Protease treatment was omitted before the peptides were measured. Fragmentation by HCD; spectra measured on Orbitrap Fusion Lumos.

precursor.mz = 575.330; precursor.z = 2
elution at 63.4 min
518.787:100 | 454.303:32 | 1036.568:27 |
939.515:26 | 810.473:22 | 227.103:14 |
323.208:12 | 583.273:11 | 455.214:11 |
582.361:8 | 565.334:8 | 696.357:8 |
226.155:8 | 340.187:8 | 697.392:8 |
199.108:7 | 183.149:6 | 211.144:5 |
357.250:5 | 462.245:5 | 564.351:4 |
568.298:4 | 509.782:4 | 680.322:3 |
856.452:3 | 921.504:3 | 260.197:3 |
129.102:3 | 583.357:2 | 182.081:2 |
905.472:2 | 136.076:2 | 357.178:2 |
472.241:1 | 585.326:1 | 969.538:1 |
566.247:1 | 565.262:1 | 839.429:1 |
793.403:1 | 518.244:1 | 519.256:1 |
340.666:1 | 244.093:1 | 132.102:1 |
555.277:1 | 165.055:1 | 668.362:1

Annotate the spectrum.
y1 +L: 132.102
y2 +K: 260.197
y3 +P: 357.250
y4 +P: 454.303
y5 +Q: 582.361
y6 +D: 697.392
y7 +L: 810.473
y8 +E: 939.515
y9 +P: 1036.568
y9^2: 518.787
b2 +IP: 211.144
b3 +E: 340.187
b5 +LD: 568.298
b6 +Q: 696.357
b7 +P: 793.403
b9^2 +PK: 509.782
y5-NH3: 565.334
y8-H2O: 921.504
a2: 183.149
a6: 668.362
internal-PE-CO: 199.108
internal-PK: 226.155
internal-PE: 227.103
internal-DQ: 244.093
internal-PPK: 323.208
internal-LDQ: 357.178
internal-PELD: 455.214
internal-PELDQ: 583.273
internal-PELDQP: 680.322

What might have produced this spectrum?
IPELDQPPKL
Est. probability: 99%
Not ruled out: n/a

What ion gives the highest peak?
The ion at m/z 518.787 is y9^2, corresponding to the last 9 residues (PELDQPPKL), charge 2+.

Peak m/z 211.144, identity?
Identity of m/z 211.144: b2 - the first 2 residues (IP), charge 1+.

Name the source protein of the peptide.
Platelet glycoprotein Ib alpha chain (GP1BA, P07359), residues 495 to 504.